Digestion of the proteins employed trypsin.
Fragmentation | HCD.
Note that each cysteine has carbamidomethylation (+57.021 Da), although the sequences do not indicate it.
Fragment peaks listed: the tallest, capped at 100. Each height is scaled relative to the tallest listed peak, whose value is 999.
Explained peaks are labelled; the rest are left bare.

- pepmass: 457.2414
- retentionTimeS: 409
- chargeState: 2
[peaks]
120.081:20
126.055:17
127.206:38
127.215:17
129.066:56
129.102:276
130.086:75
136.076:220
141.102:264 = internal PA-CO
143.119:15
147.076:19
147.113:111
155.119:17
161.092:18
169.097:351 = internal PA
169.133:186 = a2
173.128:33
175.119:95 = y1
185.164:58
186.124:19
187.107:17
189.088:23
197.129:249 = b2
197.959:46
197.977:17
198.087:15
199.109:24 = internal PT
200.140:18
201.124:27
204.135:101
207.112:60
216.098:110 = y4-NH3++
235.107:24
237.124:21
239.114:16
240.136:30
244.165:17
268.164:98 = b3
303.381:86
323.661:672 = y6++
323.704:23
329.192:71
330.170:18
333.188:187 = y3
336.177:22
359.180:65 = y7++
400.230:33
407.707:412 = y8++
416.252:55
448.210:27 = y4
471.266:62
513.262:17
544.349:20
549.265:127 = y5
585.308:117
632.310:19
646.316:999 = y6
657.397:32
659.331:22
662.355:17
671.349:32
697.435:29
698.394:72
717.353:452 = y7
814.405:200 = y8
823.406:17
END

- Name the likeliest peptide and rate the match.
  VPAPTDGTR
ID confidence: very strong, 99%

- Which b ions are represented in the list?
  b2 and b3.

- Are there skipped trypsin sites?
  Missed sites: 0.